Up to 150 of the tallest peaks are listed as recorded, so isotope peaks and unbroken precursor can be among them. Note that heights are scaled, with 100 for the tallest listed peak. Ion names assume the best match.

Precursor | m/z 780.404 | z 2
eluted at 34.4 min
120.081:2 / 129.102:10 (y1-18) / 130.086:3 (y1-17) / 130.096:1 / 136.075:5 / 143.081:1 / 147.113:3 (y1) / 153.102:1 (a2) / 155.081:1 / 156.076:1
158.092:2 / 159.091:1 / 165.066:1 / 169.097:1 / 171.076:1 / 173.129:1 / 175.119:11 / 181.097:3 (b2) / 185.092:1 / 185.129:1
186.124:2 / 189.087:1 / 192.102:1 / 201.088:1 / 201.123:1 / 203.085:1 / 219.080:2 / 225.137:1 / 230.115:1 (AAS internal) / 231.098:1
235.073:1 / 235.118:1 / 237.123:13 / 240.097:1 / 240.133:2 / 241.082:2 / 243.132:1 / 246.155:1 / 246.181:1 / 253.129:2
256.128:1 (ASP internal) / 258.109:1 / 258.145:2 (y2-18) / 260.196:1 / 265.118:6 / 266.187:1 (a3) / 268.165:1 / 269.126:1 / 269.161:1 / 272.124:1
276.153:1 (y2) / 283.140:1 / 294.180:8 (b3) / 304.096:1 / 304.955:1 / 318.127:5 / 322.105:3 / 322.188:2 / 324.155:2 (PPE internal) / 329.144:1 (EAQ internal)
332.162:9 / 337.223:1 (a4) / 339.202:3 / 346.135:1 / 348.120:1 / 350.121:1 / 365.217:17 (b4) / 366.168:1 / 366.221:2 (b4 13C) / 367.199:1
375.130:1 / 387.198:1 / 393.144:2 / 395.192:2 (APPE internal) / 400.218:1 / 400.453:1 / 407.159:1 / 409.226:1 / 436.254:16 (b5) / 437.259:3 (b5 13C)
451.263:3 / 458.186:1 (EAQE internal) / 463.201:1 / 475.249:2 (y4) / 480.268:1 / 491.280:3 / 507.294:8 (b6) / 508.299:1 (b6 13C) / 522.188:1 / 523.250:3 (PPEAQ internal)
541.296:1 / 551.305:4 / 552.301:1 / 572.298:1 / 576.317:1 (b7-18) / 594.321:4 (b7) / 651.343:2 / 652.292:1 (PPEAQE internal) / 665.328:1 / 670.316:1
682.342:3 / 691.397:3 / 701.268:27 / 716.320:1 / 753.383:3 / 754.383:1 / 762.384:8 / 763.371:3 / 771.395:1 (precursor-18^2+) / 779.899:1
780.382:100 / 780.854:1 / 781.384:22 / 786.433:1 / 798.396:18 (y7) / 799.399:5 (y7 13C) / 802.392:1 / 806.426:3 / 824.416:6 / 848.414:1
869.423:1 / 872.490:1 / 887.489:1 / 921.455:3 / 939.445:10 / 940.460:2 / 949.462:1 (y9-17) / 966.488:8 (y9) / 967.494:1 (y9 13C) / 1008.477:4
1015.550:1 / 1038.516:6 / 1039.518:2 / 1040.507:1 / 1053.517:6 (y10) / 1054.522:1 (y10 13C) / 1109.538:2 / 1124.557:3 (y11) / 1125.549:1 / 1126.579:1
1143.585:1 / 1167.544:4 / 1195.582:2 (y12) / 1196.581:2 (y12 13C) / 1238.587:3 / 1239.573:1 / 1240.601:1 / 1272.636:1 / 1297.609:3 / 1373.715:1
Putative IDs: {"[Delta:H(2)C(2)]-PGLAAASPAPPEAQEK": "probable"}
Monoisotopic mass: 1558.7991 Da
Cleavages seen: 10 of 15
Source protein: Cytochrome c oxidase copper chaperone (Cox17, P56394)
Organism: Mus musculus
Neutral mass: 1558.793 Da

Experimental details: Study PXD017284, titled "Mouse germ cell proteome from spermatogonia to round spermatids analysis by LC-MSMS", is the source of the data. The sample material stems from Mus musculus. Sample conditions: material: male germ cells; time: round spermatids; fraction: fraction 1. Digestion of the proteins employed trypsin. Setup: Q Exactive HF, HCD.